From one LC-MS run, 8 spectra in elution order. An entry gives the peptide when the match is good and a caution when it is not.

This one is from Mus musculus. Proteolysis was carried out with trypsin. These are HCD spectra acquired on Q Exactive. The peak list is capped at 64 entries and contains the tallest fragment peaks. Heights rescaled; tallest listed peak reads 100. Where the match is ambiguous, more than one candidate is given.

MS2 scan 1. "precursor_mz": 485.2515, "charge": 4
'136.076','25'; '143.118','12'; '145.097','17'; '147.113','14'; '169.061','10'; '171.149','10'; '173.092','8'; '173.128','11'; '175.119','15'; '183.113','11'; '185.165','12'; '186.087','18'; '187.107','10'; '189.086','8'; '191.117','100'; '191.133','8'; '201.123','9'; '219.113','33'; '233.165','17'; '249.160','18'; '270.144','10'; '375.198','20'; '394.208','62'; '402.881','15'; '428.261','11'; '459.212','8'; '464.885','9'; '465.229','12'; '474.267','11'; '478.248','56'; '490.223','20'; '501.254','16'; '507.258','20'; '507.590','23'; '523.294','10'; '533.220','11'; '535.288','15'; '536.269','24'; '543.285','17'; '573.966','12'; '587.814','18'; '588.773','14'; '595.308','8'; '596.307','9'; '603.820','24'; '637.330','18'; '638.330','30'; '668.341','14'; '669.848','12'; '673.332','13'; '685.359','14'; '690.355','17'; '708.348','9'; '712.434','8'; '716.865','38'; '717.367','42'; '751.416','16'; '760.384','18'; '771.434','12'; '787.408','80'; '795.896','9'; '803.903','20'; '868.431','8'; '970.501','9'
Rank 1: AFLSSPEHVNRPIN[Deamidated]GNGK
Chance of being right: 0.95
Modified residues: deamidation on N14 | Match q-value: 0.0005
Marked peaks: 147.113 [y1]; 187.107 [y2-NH3]; 191.117 [a2]; 219.113 [b2]; 375.198 [y4]; 402.881 [y11+++]; 478.248 [y13+++]; 490.223 [y5]; 507.258 [y14+++]; 507.590 [y14+++ iso1]; 535.288 [y10++]; 536.269 [y15+++]; 573.966 [y16+++]; 595.308 [y11-NH3++]; 603.820 [y11++]; 668.341 [b12++]; 708.348 [y13-NH3++]; 716.865 [y13++]; 717.367 [y13++ iso1]; 760.384 [y14++]; 803.903 [y15++]; 970.501 [y9]

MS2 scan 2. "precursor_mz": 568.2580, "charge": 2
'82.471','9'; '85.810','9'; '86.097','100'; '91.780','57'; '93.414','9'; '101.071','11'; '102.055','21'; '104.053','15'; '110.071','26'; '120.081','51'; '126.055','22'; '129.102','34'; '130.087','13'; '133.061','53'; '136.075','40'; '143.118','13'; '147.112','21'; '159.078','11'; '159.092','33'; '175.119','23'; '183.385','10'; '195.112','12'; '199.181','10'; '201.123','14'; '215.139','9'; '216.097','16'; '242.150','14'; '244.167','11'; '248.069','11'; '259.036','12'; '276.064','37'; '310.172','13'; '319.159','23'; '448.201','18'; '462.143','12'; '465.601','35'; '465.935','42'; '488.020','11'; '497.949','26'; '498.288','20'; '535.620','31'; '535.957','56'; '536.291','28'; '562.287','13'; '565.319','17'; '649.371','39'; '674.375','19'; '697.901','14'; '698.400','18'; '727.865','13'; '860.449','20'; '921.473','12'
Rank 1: DC[Carbamidomethyl]WLIEGDK
Chance of being right: 0.98
Modified residues: carbamidomethylation on C2 | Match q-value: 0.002
Marked peaks: 86.097 [L/I immonium]; 102.055 [E immonium]; 129.102 [y1-H2O]; 130.087 [y1-NH3]; 147.112 [y1]; 159.092 [W immonium]; 248.069 [a2]; 276.064 [b2]; 319.159 [y3]; 448.201 [y4]; 462.143 [b3]; 674.375 [y6]; 860.449 [y7]

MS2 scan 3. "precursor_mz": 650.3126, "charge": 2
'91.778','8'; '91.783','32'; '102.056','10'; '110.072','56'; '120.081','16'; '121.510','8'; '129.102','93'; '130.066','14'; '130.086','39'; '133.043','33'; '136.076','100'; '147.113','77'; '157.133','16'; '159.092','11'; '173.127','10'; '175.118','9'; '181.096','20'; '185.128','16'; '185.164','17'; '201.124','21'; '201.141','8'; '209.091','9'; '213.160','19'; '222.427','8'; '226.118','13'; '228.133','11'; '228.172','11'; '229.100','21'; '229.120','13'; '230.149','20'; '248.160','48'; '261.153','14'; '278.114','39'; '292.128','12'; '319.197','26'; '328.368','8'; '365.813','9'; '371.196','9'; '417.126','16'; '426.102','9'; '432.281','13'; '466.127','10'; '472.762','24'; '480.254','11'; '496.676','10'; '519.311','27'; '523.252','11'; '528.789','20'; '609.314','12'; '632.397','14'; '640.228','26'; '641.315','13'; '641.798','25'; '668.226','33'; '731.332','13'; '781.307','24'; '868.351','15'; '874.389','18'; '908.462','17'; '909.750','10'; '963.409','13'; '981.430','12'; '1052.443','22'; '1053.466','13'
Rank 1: C[Pyro-carbamidomethyl]IC[Carbamidomethyl]NHLSLATK
Chance of being right: 0.75
Marked peaks: 110.072 [H immonium]; 129.102 [y1-H2O]; 130.086 [y1-NH3]; 133.043 [C(cam) immonium]; 147.113 [y1]; 229.100 [a2]; 230.149 [y2-H2O]; 248.160 [y2]; 319.197 [y3]; 417.126 [b3]; 432.281 [y4]; 519.311 [y5]; 632.397 [y6]; 640.228 [a5]; 641.798 [precursor-NH3++]; 668.226 [b5]; 781.307 [b6]; 868.351 [b7]; 963.409 [b8-H2O]; 981.430 [b8]

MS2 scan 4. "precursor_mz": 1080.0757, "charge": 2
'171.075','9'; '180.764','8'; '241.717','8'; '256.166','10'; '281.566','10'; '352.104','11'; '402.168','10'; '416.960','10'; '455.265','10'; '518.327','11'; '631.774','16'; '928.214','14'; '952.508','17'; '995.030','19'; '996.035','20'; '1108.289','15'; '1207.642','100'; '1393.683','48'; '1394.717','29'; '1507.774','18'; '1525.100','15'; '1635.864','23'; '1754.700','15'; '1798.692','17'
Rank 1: GLP[Oxidation]GIAGALGEP[Oxidation]GPLGISGPP[Oxidation]GAR
Chance of being right: 0.30
Marked peaks: 171.075 [internal P[Oxidation]G]; 256.166 [a3]; 952.508 [b11]; 995.030 [y22++]; 1207.642 [y13]; 1393.683 [y15]

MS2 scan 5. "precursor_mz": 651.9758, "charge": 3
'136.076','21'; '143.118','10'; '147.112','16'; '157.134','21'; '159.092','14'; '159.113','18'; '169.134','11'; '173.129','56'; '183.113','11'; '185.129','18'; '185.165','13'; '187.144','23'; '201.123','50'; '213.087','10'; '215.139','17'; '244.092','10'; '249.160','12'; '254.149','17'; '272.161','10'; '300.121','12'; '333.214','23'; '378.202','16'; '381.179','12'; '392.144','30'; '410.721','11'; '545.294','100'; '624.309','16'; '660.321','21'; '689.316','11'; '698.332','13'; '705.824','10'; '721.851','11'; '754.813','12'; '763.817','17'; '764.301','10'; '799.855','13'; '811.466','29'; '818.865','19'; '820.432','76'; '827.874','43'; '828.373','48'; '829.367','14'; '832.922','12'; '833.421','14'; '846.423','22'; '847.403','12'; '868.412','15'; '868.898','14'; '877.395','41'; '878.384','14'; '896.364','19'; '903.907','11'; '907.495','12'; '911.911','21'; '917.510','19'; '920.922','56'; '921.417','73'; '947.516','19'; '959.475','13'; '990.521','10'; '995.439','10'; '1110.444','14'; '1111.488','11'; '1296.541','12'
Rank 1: ISVGSDADLVIWDPDSVK with a calcium ion in place of two protons (+37.947 Da); the site is not settled
Chance of being right: 0.90
Marked peaks: 147.112 [y1]; 159.092 [W immonium]; 173.129 [a2]; 183.113 [b2-H2O]; 201.123 [b2]; 213.087 [internal DP]; 300.121 [internal PDS]; 333.214 [y3]; 545.294 [y5]; 660.321 [y6]; 689.316 [y12-H2O++]; 698.332 [y12++]; 818.865 [y15-H2O++]; 827.874 [y15++]; 828.373 [y7-H2O]; 829.367 [y7-NH3]; 868.412 [y16-H2O++]; 868.898 [y16-NH3++]; 877.395 [y16++]; 896.364 [b9]; 911.911 [y17-H2O++]; 920.922 [y17++]; 921.417 [y17++ iso1]; 959.475 [y8]; 995.439 [b10]

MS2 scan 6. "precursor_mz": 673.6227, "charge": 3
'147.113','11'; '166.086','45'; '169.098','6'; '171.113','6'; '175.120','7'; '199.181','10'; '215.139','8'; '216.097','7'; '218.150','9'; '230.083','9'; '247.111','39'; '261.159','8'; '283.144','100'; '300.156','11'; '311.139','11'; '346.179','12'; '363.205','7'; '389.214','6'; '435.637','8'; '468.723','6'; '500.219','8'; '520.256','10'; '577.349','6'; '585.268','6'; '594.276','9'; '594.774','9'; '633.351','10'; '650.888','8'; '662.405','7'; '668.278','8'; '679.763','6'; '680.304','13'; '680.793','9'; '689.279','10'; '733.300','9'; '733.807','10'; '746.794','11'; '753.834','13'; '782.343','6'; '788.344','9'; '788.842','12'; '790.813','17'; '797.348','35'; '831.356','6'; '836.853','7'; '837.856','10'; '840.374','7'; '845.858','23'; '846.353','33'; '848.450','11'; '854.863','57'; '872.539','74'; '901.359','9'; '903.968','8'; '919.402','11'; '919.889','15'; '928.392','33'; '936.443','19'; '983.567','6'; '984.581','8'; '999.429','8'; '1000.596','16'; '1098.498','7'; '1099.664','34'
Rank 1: YFDSFGDLSSASAIMGNAK and a potassium ion in place of a proton (+37.956 Da), position not fixed by the fragments
Chance of being right: 0.90
Marked peaks: 147.113 [y1]; 218.150 [y2]; 283.144 [a2]; 311.139 [b2]; 389.214 [y4]; 520.256 [y5]; 633.351 [y6]; 680.304 [y14++]; 753.834 [y15++]; 788.344 [y16-H2O++]; 788.842 [y16-NH3++]; 797.348 [y16++]; 845.858 [y17-H2O++]; 846.353 [y17-NH3++]; 854.863 [y17++]; 919.402 [y18-H2O++]; 919.889 [y18-NH3++]; 928.392 [y18++]

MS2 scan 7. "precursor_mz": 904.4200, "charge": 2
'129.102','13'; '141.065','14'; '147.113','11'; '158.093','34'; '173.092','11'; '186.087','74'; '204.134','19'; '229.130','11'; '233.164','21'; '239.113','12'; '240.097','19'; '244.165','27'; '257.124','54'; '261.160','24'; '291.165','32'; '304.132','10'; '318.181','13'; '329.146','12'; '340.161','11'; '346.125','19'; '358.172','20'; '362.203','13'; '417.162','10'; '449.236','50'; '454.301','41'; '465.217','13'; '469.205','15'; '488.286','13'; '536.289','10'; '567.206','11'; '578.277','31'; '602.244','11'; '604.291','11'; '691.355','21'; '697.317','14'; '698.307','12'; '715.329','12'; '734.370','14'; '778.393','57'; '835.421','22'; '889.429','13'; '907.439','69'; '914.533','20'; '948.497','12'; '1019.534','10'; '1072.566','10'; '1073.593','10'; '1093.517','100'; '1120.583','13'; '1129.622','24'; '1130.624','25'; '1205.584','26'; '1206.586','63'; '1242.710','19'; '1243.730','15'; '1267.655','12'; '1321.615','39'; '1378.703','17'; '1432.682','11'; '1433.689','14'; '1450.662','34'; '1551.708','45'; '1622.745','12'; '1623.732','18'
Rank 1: NAATEDLWESLESASGK
Chance of being right: 0.99
Modified residues: none | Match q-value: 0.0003
Marked peaks: 129.102 [y1-H2O]; 147.113 [y1]; 158.093 [a2]; 173.092 [internal AT]; 186.087 [b2]; 204.134 [y2]; 229.130 [a3]; 239.113 [b3-H2O]; 240.097 [b3-NH3]; 257.124 [b3]; 291.165 [y3]; 340.161 [b4-H2O]; 346.125 [internal TED]; 358.172 [b4]; 362.203 [y4]; 417.162 [internal ATED]; 449.236 [y5]; 469.205 [b5-H2O]; 578.277 [y6]; 602.244 [b6]; 691.355 [y7]; 697.317 [b7-H2O]; 698.307 [b7-NH3]; 715.329 [b7]; 778.393 [y8]; 889.429 [y9-H2O]; 907.439 [y9]; 1093.517 [y10]; 1206.586 [y11]; 1321.615 [y12]; 1450.662 [y13]; 1551.708 [y14]; 1622.745 [y15]

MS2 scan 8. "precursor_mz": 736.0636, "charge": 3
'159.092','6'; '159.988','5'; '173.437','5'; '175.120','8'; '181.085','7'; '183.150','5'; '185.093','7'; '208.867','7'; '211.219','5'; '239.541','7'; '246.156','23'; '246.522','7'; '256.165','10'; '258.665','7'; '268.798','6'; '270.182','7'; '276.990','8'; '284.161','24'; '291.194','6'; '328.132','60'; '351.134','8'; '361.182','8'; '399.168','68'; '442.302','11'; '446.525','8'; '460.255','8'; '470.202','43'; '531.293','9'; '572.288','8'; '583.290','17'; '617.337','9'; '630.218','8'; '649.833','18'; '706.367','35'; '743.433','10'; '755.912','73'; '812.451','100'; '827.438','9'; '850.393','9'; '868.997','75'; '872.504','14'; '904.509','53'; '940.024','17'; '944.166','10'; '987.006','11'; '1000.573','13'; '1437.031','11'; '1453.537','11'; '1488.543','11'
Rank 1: C[Pyro-carbamidomethyl]LAAALIVLTESGRSAHQVAR
Chance of being right: 0.40
Marked peaks: 175.120 [y1]; 246.156 [y2]; 256.165 [internal LAA]; 328.132 [b3]; 399.168 [b4]; 470.202 [b5]; 583.290 [b6]; 649.833 [y12++]; 706.367 [y13++]; 755.912 [y14++]; 812.451 [y15++]; 868.997 [y16++]; 904.509 [y17++]; 940.024 [y18++]